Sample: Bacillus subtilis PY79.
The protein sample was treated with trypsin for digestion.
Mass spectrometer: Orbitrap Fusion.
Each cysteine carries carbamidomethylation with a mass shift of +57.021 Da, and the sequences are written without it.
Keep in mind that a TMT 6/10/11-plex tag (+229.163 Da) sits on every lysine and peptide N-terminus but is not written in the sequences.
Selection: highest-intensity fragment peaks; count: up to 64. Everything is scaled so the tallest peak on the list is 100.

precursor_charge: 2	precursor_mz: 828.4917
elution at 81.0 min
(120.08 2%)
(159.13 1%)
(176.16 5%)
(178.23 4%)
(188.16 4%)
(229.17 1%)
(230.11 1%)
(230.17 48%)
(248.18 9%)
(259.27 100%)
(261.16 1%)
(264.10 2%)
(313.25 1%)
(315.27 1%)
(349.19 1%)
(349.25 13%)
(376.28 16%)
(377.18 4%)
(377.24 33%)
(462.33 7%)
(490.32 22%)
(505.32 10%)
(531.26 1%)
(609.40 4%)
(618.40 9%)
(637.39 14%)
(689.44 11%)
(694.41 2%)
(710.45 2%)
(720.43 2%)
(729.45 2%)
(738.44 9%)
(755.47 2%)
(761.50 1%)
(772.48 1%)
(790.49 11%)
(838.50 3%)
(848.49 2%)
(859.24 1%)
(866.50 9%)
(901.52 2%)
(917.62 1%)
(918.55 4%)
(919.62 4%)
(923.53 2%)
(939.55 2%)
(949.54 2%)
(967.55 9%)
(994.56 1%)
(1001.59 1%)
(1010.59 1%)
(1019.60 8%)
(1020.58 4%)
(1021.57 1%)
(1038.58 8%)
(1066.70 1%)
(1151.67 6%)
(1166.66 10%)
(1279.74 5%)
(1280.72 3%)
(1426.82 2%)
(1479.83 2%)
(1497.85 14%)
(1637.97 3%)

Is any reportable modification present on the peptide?
None to report.

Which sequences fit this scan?
FIFTQTALEK [99%]

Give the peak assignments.
immonium F	120.08
TQ internal	230.11
tag ion	230.17
IF internal	261.16
a1	349.25
y1	376.28
FTQ internal	377.18
b1	377.24
a2	462.33
b2	490.32
y2	505.32
a3	609.40
y3	618.40
b3	637.39
y4	689.44
a4	710.45
b4-H2O	720.43
b4	738.44
y5-H2O	772.48
y5	790.49
a5	838.50
b5-H2O	848.49
b5	866.50
y6-NH3	901.52
y6	918.55
a6	939.55
b6-H2O	949.54
b6	967.55
y7-H2O	1001.59
a7	1010.59
y7	1019.60
b7-H2O	1020.58
b7	1038.58
b8	1151.67
y8	1166.66
y9	1279.74
b9	1280.72

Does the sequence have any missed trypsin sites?
Count: 0.